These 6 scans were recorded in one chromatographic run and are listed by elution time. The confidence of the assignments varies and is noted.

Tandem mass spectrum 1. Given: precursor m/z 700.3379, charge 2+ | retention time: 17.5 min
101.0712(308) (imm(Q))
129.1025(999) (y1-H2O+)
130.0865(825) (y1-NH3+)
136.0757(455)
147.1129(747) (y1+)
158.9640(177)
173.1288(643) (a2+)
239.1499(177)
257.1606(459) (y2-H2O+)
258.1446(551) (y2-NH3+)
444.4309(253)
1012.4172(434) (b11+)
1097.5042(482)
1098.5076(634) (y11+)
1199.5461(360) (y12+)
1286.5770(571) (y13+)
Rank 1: ISTGGGETGETLQK with a sodium ion in place of a proton (+21.982 Da); the site is not settled (uncertain, 40%); other (uncertain, 60%)
Neutral mass: 1398.661 Da

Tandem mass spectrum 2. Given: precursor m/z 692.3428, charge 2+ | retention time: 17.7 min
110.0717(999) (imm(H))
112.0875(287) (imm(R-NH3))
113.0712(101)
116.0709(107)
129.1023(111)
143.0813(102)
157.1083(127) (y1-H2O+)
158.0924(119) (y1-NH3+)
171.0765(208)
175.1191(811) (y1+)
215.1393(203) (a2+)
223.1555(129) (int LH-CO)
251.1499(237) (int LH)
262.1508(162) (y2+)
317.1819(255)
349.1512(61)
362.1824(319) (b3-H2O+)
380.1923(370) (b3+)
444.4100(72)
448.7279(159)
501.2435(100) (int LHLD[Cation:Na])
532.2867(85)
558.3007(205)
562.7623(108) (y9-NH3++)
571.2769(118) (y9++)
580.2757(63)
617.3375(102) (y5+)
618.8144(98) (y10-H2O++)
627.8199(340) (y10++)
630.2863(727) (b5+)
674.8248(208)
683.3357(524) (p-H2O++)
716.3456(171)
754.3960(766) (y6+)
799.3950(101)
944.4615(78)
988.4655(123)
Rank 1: ELHLDHNQISR with a sodium ion in place of a proton (+21.982 Da) (unlocalised) (probable, 90%)
Neutral mass: 1382.671 Da

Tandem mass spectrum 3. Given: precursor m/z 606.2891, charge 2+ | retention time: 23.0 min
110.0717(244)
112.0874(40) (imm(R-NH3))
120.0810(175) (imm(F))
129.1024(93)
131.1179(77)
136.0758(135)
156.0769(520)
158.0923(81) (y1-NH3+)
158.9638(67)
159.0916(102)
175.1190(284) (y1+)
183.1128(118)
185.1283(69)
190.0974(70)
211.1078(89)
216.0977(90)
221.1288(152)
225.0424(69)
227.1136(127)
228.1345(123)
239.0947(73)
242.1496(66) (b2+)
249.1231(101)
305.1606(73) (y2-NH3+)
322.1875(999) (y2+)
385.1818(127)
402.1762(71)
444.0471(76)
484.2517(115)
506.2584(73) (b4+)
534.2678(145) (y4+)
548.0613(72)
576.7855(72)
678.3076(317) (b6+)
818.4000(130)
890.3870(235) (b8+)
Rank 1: IQIEGDPDFR, carrying a sodium ion in place of a proton (+21.982 Da) at an undetermined site (probable, 90%)
Neutral mass: 1210.564 Da

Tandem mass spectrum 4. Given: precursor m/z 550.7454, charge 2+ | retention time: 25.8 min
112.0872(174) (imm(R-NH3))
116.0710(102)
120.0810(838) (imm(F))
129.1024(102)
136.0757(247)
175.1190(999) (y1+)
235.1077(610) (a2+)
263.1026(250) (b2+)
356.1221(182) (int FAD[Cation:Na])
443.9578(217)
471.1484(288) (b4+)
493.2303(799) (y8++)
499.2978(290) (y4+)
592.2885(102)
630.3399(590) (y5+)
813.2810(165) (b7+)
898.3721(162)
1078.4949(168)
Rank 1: DFADMPNLR with a sodium ion in place of a proton (+21.982 Da); the site is not settled (probable, 90%)
Neutral mass: 1099.476 Da

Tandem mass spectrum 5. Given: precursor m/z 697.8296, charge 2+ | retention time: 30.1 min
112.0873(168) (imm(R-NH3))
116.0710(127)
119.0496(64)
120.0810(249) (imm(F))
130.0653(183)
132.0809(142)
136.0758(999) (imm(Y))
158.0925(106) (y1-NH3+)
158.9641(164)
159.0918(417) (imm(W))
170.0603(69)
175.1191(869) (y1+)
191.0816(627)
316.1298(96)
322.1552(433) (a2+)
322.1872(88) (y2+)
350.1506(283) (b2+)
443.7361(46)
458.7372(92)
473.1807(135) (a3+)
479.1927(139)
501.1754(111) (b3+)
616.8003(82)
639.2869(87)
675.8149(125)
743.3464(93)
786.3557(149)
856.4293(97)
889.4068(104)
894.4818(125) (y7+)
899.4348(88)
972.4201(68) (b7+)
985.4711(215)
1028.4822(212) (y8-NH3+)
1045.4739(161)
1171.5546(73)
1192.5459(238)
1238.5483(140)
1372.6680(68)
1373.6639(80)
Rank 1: YWEIFPNTFR, carrying a sodium ion in place of a proton (+21.982 Da) at an undetermined site (probable, 90%)
Neutral mass: 1393.645 Da

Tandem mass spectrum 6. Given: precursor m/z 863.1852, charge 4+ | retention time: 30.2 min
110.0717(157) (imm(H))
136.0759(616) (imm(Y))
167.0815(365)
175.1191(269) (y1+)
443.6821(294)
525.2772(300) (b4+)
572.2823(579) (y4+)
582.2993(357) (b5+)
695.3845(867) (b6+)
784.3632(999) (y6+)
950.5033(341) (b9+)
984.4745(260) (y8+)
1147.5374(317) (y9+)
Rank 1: [Carbamidomethyl]-RVPDGLPSALEQLYLEHNNVYTVPDSYFR (uncertain, 40%); other (uncertain, 60%)
Neutral mass: 3448.712 Da

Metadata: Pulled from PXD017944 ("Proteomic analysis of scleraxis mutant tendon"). Species of origin: Mus musculus. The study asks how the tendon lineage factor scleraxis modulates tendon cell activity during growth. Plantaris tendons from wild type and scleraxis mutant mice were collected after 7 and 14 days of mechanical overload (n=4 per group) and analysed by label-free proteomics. Enzyme: trypsin. Recorded on Q Exactive.